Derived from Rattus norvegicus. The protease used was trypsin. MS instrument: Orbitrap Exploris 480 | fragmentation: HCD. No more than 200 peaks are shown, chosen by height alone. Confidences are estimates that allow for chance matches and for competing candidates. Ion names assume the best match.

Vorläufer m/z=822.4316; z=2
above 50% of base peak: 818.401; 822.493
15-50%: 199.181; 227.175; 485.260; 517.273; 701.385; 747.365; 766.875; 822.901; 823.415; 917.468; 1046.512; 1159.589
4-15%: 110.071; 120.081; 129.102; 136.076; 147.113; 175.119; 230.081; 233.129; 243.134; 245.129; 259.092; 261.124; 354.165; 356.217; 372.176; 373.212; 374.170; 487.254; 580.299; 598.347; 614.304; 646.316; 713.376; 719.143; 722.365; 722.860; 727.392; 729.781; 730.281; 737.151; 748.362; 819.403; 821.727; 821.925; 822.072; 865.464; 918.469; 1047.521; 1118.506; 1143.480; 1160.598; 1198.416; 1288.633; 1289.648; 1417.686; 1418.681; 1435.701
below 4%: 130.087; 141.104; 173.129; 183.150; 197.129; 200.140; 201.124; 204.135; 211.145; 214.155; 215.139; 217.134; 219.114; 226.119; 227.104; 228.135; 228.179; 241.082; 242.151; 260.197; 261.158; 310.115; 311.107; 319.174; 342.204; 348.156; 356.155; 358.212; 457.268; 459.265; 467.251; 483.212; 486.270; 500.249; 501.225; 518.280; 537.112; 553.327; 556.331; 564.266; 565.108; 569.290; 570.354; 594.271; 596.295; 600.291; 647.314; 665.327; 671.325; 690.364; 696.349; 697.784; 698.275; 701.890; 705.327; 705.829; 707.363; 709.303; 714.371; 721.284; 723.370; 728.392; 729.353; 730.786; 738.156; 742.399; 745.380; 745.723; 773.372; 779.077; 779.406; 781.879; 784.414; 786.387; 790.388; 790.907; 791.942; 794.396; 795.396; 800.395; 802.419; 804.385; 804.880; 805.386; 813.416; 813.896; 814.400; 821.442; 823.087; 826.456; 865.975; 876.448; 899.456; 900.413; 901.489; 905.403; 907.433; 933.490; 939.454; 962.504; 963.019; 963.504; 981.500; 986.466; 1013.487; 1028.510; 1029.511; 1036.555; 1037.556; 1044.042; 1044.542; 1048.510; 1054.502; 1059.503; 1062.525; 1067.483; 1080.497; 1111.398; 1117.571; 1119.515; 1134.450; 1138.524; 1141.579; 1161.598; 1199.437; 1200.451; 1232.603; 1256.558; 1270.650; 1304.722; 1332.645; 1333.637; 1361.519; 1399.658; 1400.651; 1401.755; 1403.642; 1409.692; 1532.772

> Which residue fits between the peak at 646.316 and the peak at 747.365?
That is a gap of 101.049, so it matches threonine (T) (residue mass 101.048).

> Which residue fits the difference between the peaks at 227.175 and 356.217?
The two peaks differ by 129.042; this matches glutamate (E), residue mass 129.043.

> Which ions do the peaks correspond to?
175.119 -> y1, 319.174 -> y3, 517.273 -> y5, 646.316 -> y6, 747.365 -> y7, 818.401 -> y8, 917.468 -> y9, 1046.512 -> y10, 1159.589 -> y11, 580.299 -> y11^2+, 1288.633 -> y12, 1417.686 -> y13, 227.175 -> b2, 356.217 -> b3, 485.260 -> b4, 598.347 -> b5, 727.392 -> b6, 826.456 -> b7, 500.249 -> y5-NH3, 729.353 -> y7-H2O, 800.395 -> y8-H2O, 899.456 -> y9-H2O, 1028.510 -> y10-H2O, 1141.579 -> y11-H2O, 1399.658 -> y13-H2O, 467.251 -> b4-H2O, 199.181 -> a2, 457.268 -> a4, 570.354 -> a5, 813.416 -> precursor-H2O^2+, 215.139 -> int LE-CO, 227.104 -> int EP, 241.082 -> int EE-H2O, 243.134 -> int LE, 259.092 -> int EE, 342.204 -> int LEV, 354.165 -> int LEE-H2O, 372.176 -> int LEE, 228.179 -> b2 iso1, 518.280 -> y5 iso1, 647.314 -> y6 iso1, 728.392 -> b6 iso1, 748.362 -> y7 iso1, 819.403 -> y8 iso1, 918.469 -> y9 iso1, 1029.511 -> y10-H2O iso1, 1047.521 -> y10 iso1, 1160.598 -> y11 iso1, 1161.598 -> y11 iso2, 1400.651 -> y13-H2O iso1, 1418.681 -> y13 iso1

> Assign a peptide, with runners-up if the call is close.
LLEELEVATEPTGSR (confidence 0.99)
Likely also present: IPFEPESVSAEEALK, charge 2, m/z 823.42; its peaks: 147.113 -> y1, 211.145 -> b2, 260.197 -> y2, 358.212 -> b3, 487.254 -> b4, 933.490 -> y9, 1062.525 -> y10, 1435.701 -> y13